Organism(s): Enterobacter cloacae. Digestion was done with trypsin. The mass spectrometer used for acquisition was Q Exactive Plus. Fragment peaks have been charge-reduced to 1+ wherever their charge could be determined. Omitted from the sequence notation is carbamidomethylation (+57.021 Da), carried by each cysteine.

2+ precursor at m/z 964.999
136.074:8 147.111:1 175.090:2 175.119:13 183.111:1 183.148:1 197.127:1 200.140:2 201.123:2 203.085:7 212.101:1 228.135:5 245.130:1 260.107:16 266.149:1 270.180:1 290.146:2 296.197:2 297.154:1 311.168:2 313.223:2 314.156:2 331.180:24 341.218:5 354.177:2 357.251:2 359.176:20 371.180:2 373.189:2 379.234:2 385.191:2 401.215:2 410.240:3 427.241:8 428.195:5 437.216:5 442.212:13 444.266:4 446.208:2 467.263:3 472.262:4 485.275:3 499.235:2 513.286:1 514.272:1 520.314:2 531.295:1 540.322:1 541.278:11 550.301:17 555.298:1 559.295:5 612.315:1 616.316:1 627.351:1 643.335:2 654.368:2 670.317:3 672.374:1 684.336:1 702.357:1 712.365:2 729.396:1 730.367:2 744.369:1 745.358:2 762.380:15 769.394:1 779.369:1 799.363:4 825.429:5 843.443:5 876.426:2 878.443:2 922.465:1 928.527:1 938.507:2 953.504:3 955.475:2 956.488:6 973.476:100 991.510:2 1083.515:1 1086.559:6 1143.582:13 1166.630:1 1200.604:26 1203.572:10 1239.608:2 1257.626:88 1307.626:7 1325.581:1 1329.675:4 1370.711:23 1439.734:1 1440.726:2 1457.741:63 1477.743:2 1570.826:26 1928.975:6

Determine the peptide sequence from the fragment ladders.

Precursor (2+) at m/z 964.999: neutral mass 1927.983 Da.

y fragments, read from the C-terminus, starting with one water and one proton (19.018):
y1 175.119: +156.101 = R
y2 290.146: +115.027 = D
y3 437.216: +147.070 = F
y4 550.301: +113.085 = L/I
y6 762.380: +212.079 = a gap, perhaps D + P
y7 876.426: +114.046 = N
y8 973.476: +97.050 = P
y9 1086.559: +113.083 = L/I
y10 1143.582: +57.023 = G
y11 1200.604: +57.022 = G
y12 1257.626: +57.022 = G
y13 1370.711: +113.085 = L/I
y14 1457.741: +87.030 = S
y15 1570.826: +113.085 = L/I
Last y -> MH+ (whole peptide): 358.16 = an unassigned stretch

Series: b; read from: N-terminus; start: a proton (1.007):
b2 203.085: +202.078 = a gap, perhaps A + M, or D + S, or T + T
b3 260.107: +57.022 = G
b4 359.176: +99.069 = V
b5 472.262: +113.086 = L/I
b6 559.295: +87.033 = S
b7 672.374: +113.079 = L/I
b8 729.396: +57.022 = G
b? 843.443: +114.047 = possibly N, or G + G

These singly charged ions give only part of the sequence: <202.078>GVLSLGGGLPN<212.079>LFDR. L is written for L/I.

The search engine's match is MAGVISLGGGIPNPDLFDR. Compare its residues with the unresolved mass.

Gap 202.078 -> MA (202.078)
Gap 212.079 -> PD (212.080)
Its calculated mass is 1927.983 Da, and the precursor gives 1927.983.

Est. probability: 99%
Fragment annotation: 175.09 = a2 | 175.12 = y1 | 183.11 = int. IS-H2O | 201.12 = int. IS | 203.09 = b2 | 212.10 = int. PN | 228.14 = int. AGV | 260.11 = b3 | 270.18 = int. GVI | 290.15 = y2 | 331.18 = a4 | 341.22 = int. AGVI | 359.18 = b4 | 437.22 = y3 | 444.27 = a5 | 472.26 = b5 | 531.30 = a6 | 541.28 = b6-H2O | 550.30 = y4 | 559.30 = b6 | 654.37 = b7-H2O | 672.37 = b7 | 684.34 = int. PNPDLF | 729.40 = b8 | 744.37 = y6-H2O | 745.36 = y6-NH3 | 762.38 = y6 | 825.43 = b10-H2O | 843.44 = b10 | 876.43 = y7 | 938.51 = b11-H2O | 973.48 = y8 | 1086.56 = y9 | 1143.58 = y10 | 1200.60 = y11 | 1239.61 = y12-H2O | 1257.63 = y12 | 1370.71 = y13 | 1439.73 = y14-H2O | 1440.73 = y14-NH3 | 1457.74 = y14 | 1570.83 = y15 | 1928.98 = p